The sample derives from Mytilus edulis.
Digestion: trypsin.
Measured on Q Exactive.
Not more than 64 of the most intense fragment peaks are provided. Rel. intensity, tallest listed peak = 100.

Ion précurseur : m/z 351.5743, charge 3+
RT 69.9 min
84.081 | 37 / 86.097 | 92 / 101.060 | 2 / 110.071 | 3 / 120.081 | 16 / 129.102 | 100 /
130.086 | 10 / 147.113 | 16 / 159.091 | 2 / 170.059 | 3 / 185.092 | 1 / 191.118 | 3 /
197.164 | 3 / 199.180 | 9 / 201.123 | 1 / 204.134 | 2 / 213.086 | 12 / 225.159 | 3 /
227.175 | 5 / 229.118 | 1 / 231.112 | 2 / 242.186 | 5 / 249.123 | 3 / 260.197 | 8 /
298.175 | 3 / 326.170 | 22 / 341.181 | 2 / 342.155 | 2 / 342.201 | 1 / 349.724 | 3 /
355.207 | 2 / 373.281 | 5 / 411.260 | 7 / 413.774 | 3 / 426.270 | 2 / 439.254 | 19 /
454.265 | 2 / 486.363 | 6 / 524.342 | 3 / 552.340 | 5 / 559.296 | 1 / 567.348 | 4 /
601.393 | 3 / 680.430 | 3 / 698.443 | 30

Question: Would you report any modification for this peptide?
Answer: No, there is none to report.

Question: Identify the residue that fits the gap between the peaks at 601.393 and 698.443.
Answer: A residue mass of 97.053, that of proline (P), matches the observed gap of 97.050.

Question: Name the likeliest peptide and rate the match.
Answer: {"LLKPDILIK": "99%"}

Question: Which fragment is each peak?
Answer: 84.081 K-NH3 immonium, 86.097 L/I immonium, 129.102 y1-H2O, 130.086 y1-NH3, 147.113 y1, 185.092 int. PD-CO, 199.180 a2, 201.123 int. DI-CO, 213.086 int. PD, 227.175 b2, 229.118 int. DI, 242.186 y2-H2O, 260.197 y2, 326.170 int. PDI, 341.181 int. KPD, 342.201 int. DIL, 349.724 y6++, 373.281 y3, 413.774 y7++, 439.254 int. PDIL, 454.265 int. LKPD, 486.363 y4, 552.340 int. PDILI, 567.348 b5, 601.393 y5, 680.430 b6, 698.443 y6

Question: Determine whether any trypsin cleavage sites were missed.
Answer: No site was missed.